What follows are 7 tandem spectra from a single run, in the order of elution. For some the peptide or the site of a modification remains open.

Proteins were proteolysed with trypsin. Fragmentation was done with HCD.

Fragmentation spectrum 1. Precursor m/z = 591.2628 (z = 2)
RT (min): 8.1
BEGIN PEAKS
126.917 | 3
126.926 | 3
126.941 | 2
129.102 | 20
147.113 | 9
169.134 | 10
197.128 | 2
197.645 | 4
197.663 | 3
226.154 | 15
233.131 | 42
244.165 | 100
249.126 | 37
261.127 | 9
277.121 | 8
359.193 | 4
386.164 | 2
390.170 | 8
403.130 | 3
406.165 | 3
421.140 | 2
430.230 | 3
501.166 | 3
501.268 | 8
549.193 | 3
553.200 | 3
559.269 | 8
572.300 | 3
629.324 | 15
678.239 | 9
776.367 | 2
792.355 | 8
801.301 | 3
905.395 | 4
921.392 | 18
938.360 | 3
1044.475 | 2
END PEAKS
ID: M[Oxidation]IEM[Dioxidation]GAAADPK
Match confidence: 0.90
Precursor neutral mass: 1180.511 Da
Interpreted peaks: 129.102 (y1-H2O), 147.113 (y1), 197.128 (b2-CH4SO), 226.154 (y2-H2O), 233.131 (a2), 244.165 (y2), 261.127 (b2), 359.193 (y3), 390.170 (b3), 406.165 (internal IEM[Dioxidation]), 421.140 (internal EM[Dioxidation]GA), 430.230 (y4), 501.268 (y5), 553.200 (b4), 572.300 (y6), 629.324 (y7), 792.355 (y8), 921.392 (y9), 938.360 (b9)

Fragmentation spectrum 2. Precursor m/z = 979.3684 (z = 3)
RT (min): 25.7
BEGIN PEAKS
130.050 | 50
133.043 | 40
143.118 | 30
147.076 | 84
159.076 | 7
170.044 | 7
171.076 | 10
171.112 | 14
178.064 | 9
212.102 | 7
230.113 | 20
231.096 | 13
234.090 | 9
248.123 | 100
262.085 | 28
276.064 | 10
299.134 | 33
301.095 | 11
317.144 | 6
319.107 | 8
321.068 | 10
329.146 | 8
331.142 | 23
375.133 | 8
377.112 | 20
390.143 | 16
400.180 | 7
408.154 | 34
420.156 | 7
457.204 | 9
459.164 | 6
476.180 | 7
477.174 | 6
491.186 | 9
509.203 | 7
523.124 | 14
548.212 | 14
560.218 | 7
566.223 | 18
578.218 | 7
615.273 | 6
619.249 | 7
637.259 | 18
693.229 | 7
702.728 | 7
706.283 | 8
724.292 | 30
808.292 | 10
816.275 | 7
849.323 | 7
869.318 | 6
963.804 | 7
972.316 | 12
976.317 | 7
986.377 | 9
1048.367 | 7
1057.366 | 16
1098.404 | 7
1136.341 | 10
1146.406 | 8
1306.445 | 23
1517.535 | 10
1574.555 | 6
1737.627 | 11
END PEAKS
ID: AVC[Carbamidomethyl]C[Carbamidomethyl]SDGVHC[Carbamidomethyl]C[Carbamidomethyl]PNGYTC[Carbamidomethyl]DVSAGTC[Carbamidomethyl]TQ
Match confidence: 0.99
Protein match: Granulin (GRN, A0A2B4SIQ6)
Precursor neutral mass: 2935.083 Da
Cleavage: one end was not made by the enzyme
Interpreted peaks: 130.050 (y1-NH3), 133.043 (Imm-C(cam)), 143.118 (a2), 147.076 (y1), 159.076 (internal SA), 171.112 (b2), 212.102 (internal PN), 230.113 (y2-H2O), 231.096 (y2-NH3), 234.090 (internal TC[Carbamidomethyl]-CO), 248.123 (y2), 262.085 (internal TC[Carbamidomethyl]), 276.064 (internal C[Carbamidomethyl]D), 301.095 (internal GTC[Carbamidomethyl]-H2O), 317.144 (internal SAGT), 319.107 (internal GTC[Carbamidomethyl]), 321.068 (internal C[Carbamidomethyl]C[Carbamidomethyl]), 331.142 (b3), 375.133 (internal C[Carbamidomethyl]DV), 377.112 (internal TC[Carbamidomethyl]D), 390.143 (y3-H2O), 408.154 (y3), 420.156 (internal GTC[Carbamidomethyl]T), 476.180 (internal TC[Carbamidomethyl]DV), 491.186 (y4-H2O), 509.203 (y4), 523.124 (internal C[Carbamidomethyl]C[Carbamidomethyl]SD), 548.212 (y5-H2O), 566.223 (y5), 619.249 (y6-H2O), 637.259 (y6), 693.229 (b6), 706.283 (y7-H2O), 724.292 (y7), 849.323 (b8), 869.318 (b15++), 986.377 (b9), 1048.367 (b18-H2O++), 1057.366 (b18++), 1098.404 (y10), 1146.406 (b10), 1306.445 (b11), 1517.535 (b13), 1574.555 (b14), 1737.627 (b15)

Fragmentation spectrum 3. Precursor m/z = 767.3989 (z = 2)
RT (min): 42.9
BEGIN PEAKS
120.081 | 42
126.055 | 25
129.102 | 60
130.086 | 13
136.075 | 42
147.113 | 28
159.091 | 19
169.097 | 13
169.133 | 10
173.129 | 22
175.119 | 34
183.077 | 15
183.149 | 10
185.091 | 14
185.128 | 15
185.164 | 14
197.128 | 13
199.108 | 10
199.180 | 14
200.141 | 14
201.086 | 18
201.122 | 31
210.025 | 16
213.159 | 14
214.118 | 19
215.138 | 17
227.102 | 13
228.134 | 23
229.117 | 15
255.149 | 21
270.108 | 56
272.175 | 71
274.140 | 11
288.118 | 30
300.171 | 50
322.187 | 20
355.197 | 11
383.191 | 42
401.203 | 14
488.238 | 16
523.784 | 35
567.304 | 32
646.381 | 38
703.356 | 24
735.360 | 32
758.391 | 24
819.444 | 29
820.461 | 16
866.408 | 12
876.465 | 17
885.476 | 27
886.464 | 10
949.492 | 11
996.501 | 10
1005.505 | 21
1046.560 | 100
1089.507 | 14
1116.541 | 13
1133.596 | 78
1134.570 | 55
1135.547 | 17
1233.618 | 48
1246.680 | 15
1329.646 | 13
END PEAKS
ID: WLVEETEPISTTK picked at isotope +1
Match confidence: 0.99
Precursor neutral mass: 1532.783 Da (M+1 peak)
Interpreted peaks: 129.102 (y1-H2O), 130.086 (y1-NH3), 147.113 (y1), 159.091 (Imm-W), 272.175 (a2), 300.171 (b2), 646.381 (y6), 758.391 (parent-NH3++), 876.465 (y8), 1005.505 (y9), 1116.541 (y10-H2O), 1134.570 (y10), 1233.618 (y11)

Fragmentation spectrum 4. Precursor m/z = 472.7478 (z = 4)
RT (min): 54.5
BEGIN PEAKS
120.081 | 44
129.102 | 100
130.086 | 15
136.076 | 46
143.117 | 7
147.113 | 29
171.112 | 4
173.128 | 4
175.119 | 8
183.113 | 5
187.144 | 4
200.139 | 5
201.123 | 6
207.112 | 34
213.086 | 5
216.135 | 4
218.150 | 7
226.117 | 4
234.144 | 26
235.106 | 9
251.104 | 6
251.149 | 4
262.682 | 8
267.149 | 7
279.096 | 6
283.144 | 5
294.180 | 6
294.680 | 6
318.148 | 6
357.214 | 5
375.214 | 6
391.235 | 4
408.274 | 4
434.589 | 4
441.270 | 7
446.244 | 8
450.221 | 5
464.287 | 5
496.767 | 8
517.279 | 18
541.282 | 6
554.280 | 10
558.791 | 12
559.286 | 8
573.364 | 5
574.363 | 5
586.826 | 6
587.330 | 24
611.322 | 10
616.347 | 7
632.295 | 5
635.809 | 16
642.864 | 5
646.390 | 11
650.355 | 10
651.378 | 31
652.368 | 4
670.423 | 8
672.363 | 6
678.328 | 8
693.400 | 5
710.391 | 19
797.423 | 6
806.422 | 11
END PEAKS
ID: AKVM[Oxidation]AVYDSVKDITDSK picked at isotope +2
Match confidence: 0.99
Precursor neutral mass: 1886.962 Da (M+2 peak)
Interpreted peaks: 129.102 (y1-H2O), 130.086 (y1-NH3), 136.076 (Imm-Y), 147.113 (y1), 183.113 (b2-NH3), 200.139 (b2), 216.135 (y2-H2O), 234.144 (y2), 318.148 (internal VM[Oxidation]A), 357.214 (internal KDI), 446.244 (b4), 450.221 (y4), 496.767 (y9++), 517.279 (b5), 554.280 (y10++), 616.347 (b6), 635.809 (y11++), 678.328 (y6), 806.422 (y7)

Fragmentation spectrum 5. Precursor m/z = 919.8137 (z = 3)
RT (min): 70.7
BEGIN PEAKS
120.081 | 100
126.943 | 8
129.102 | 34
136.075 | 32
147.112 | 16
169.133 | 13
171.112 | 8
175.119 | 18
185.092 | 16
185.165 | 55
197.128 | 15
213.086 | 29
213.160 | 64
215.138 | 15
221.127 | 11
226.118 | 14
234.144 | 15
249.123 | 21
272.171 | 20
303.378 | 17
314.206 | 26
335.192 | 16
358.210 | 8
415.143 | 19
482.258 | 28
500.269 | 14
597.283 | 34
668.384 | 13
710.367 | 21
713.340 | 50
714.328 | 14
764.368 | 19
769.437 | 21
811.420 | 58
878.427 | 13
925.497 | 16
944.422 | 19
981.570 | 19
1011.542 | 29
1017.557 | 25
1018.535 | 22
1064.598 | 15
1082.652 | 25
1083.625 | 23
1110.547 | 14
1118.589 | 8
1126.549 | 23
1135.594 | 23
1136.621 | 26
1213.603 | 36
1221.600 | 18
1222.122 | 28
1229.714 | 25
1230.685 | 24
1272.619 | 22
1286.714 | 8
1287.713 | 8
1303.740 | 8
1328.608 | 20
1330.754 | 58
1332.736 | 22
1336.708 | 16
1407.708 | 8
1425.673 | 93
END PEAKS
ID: VLTPFRAPVTFTPDSDSITIDFTSK picked at isotope +2
Match confidence: 0.99
Precursor neutral mass: 2756.419 Da (M+2 peak)
Interpreted peaks: 120.081 (Imm-F), 129.102 (y1-H2O), 147.112 (y1), 169.133 (internal PV-CO), 185.092 (internal PD-CO), 185.165 (a2), 197.128 (internal PV), 213.086 (internal PD), 213.160 (b2), 215.138 (internal LT), 221.127 (internal TF-CO), 234.144 (y2), 249.123 (internal TF), 314.206 (b3), 335.192 (y3), 415.143 (internal PDSD), 482.258 (y4), 597.283 (y5), 668.384 (internal PFRAPV), 710.367 (y6), 713.340 (y13++), 811.420 (y7), 981.570 (b9), 1011.542 (y9), 1082.652 (b10), 1126.549 (y10), 1213.603 (y11), 1221.600 (y22++), 1229.714 (b11), 1328.608 (y12), 1330.754 (b12), 1425.673 (y13)

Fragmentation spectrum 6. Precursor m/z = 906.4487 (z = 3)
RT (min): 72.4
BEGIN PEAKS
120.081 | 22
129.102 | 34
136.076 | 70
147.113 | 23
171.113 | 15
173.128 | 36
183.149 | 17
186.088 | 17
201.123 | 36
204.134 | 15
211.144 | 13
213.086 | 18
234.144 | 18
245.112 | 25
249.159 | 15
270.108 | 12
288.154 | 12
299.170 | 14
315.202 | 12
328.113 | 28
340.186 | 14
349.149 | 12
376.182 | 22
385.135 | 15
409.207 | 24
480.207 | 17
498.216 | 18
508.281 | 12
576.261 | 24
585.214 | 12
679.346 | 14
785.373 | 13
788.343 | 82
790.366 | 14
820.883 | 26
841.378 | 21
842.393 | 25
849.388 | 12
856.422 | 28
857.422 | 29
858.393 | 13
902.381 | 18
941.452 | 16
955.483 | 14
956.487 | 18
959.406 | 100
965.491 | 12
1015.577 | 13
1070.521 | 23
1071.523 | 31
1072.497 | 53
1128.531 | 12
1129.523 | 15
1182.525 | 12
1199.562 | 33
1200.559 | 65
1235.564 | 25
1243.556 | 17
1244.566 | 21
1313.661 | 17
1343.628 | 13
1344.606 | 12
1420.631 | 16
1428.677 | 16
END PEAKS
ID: SISPIELENTVLGQYIGNPDAEGDGK picked at isotope +1
Match confidence: 0.80
Could also be: SISPIELEN[Deamidated]TVLGQYIGNPDAEGDGK (0.05)
Precursor neutral mass: 2716.324 Da (M+1 peak)
Interpreted peaks for the leading candidate: 129.102 (y1-H2O), 136.076 (Imm-Y), 147.113 (y1), 173.128 (a2), 201.123 (b2), 204.134 (y2), 288.154 (b3), 299.170 (internal LGQ), 340.186 (internal PIE), 349.149 (internal GQY), 376.182 (y4), 480.207 (y10++), 576.261 (y6), 585.214 (internal PDAEGD), 788.343 (y8), 902.381 (y9), 959.406 (y10), 965.491 (b9-H2O), 1072.497 (y11), 1235.564 (y12), 1420.631 (y14)

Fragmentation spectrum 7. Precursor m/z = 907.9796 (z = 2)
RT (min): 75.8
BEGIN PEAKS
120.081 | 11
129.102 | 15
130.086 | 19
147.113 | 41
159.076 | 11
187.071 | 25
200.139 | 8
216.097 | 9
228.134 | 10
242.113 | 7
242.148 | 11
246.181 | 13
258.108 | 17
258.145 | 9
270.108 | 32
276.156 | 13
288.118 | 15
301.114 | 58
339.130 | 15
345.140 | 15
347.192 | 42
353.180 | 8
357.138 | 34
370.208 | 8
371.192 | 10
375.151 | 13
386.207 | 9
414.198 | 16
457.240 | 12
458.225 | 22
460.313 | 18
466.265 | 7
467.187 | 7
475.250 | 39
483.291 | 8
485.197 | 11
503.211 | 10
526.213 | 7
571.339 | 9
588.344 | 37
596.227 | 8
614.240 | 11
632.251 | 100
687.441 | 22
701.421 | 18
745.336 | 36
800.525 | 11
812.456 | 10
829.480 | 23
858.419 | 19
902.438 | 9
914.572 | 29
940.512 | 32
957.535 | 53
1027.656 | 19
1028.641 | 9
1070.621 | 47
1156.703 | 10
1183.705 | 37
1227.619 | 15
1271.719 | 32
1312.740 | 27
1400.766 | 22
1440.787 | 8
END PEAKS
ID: DANLEDELNLVQTIVK picked at isotope +1
Match confidence: 0.99
Precursor neutral mass: 1813.945 Da (M+1 peak)
Interpreted peaks: 129.102 (y1-H2O), 130.086 (y1-NH3), 147.113 (y1), 159.076 (a2), 187.071 (b2), 246.181 (y2), 301.114 (b3), 414.198 (b4), 460.313 (y4), 526.213 (b5-NH3), 687.441 (y6), 800.525 (y7), 914.572 (y8), 1027.656 (y9), 1156.703 (y10), 1271.719 (y11), 1400.766 (y12)